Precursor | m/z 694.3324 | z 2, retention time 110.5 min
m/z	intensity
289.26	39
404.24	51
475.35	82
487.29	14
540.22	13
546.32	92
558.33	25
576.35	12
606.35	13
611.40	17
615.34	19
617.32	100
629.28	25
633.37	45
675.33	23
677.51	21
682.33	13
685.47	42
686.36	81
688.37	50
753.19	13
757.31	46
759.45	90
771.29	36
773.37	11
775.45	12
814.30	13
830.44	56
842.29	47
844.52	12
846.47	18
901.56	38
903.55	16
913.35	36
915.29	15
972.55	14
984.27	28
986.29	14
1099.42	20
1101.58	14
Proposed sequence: VGDSGAAAAAAAADGGR
Assignment confidence: 0.99
Modifications: none | Elemental formula: C54H90N20O23 | Intensity explained: 70% | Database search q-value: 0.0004 | Source protein: Major ampullate spidroin 3B variant 3 (MaSp3B3, A0A8X6WIM3) | Measured neutral mass: 1386.650 Da
Peak identities:
y3: 289.26
y4: 404.24
y5: 475.35
y6: 546.32
y7: 617.32
y8: 688.37
y9: 759.45
y10: 830.44
y11: 901.56
y12: 972.55
b6: 487.29
b7: 558.33
b8: 629.28
b10: 771.29
b11: 842.29
b12: 913.35
b13: 984.27
b14: 1099.42
b7-H2O: 540.22
b8-H2O: 611.40
b9-H2O: 682.33
precursor-H2O²⁺: 685.47

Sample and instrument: Source organism: Trichonephila clavipes. Sample details: material: dragline silk. Digestion protease: trypsin. The data come from LTQ Orbitrap. MS2 resolution: low (0.5 m/z tolerance).